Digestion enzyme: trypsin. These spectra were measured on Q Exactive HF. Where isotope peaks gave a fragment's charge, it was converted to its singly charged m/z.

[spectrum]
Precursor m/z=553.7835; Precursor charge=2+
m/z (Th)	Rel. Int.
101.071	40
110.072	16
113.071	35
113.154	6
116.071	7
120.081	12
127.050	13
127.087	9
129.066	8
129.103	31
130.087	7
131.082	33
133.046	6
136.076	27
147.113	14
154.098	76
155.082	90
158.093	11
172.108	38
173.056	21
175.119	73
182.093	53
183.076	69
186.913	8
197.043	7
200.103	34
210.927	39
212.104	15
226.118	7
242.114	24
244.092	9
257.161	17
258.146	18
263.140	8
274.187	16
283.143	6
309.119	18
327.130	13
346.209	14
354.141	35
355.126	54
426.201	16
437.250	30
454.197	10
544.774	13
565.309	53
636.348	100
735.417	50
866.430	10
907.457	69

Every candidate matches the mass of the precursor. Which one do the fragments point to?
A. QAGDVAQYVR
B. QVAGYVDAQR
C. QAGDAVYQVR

Answer: A

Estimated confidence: 0.99
Annotated peaks: 101.07 [a1], 129.07 [AG internal], 136.08 [imm. Y], 158.09 [y1-NH3], 172.11 [a2], 173.06 [GD internal], 175.12 [y1], 182.09 [b2-H2O], 183.08 [b2-NH3], 200.10 [b2], 244.09 [AGD internal], 257.16 [y2-NH3], 263.14 [YV internal], 274.19 [y2], 354.14 [b4-H2O], 355.13 [b4-NH3], 437.25 [y3], 454.20 [b5-NH3], 544.77 [precursor-H2O++], 565.31 [y4], 636.35 [y5], 735.42 [y6], 907.46 [y8]